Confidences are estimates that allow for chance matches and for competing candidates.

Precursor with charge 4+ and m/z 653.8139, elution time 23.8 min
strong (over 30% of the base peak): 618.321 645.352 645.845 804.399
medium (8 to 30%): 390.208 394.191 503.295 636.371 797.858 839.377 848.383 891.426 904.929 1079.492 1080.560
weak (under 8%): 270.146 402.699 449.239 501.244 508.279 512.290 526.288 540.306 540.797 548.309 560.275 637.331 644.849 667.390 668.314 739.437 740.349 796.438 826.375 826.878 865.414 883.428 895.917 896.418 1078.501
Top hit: GRESAPGEVHSVESGDTLWDLSQR
Estimated confidence: 90%
PTMs: none | Formula: C109H170N34O41 | Calculated mass: 2611.2263 Da | Precursor error: +0.1 ppm | Bond coverage: 10 of 23 | Species: Myxococcus xanthus | Observed mass: 2611.226 Da | Order not shown by the fragments: G1-A5, P6-V9, H10-E13, S14-G15, S22-R24
Fragment ions: 804.399 y6 | 618.321 y5 | 839.377 b17-H2O++ | 848.383 b17++ | 797.858 b16++ | 503.295 y4 | 390.208 y3 | 904.929 b18++ | 394.191 y6-NH3++ | 668.314 b13++ | 896.418 b18-NH3++ | 895.917 b18-H2O++ | 883.428 b9 | 501.244 b5 | 402.699 y6++ | 865.414 y15++ | 740.349 b15++

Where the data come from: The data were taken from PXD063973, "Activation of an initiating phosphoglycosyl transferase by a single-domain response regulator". The sample material stems from Myxococcus xanthus DK 1622. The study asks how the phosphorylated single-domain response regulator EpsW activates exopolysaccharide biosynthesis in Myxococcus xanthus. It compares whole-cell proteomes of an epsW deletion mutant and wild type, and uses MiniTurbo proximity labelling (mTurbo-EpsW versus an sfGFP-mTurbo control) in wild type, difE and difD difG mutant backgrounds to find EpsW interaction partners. Sample details: strain: DK1622 background; material: cells. The peptides come from proteins digested with trypsin. Spectra were recorded on Orbitrap Exploris 480 using HCD fragmentation.